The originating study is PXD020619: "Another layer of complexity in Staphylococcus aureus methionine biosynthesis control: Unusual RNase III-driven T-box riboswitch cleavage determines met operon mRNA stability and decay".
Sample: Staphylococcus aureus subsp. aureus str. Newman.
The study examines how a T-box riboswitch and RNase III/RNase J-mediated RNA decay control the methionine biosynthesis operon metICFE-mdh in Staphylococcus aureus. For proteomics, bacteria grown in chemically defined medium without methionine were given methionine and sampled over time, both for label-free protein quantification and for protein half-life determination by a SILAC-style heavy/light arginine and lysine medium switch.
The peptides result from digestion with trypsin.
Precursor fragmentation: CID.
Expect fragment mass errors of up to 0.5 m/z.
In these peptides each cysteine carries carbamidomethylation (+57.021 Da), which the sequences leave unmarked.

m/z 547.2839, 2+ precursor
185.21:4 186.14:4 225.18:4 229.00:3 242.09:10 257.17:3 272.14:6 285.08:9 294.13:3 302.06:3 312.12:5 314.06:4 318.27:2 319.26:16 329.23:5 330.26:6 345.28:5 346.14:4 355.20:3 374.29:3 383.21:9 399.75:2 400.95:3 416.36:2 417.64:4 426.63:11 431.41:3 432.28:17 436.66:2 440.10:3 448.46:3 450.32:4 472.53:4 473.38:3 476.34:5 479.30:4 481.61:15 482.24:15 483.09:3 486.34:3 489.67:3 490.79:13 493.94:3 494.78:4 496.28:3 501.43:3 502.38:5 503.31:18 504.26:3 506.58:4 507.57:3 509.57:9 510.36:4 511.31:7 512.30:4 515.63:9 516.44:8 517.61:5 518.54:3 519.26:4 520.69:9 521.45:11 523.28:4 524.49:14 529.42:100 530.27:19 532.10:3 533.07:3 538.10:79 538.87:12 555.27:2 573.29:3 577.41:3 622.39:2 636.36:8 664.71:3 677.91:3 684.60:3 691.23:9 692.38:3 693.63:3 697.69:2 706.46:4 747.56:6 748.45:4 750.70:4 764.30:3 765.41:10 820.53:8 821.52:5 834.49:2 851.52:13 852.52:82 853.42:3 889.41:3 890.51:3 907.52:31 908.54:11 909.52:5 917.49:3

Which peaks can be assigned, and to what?
185.21 is y1 +R(+10) | 450.32 is y3 +K(+8)E | 521.45 is y4 +A | 636.36 is y5 +D | 765.41 is y6 +E | 383.21 is y6(2+) | 852.52 is y7 +S | 490.79 is y8(2+) +Q | 242.09 is b2 +LQ | 329.23 is b3 +S | 573.29 is b5 +ED | 432.28 is y3-H2O | 503.31 is y4-H2O | 834.49 is y7-H2O | 225.18 is b2-NH3 | 312.12 is b3-NH3 | 555.27 is b5-H2O | 538.10 is parent-H2O(2+) | 853.42 is y7 iso1

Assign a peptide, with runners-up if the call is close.
LQSEDAK(+8)ER(+10)
Reliability: high

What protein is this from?
Catalase (katA, Q9L4S1), residues 436 to 444; the same sequence is also encoded elsewhere (other genes: 4).

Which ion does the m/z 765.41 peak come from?
m/z 765.41 is labelled y6, which refers to the last 6 residues (EDAKER), charge 1+.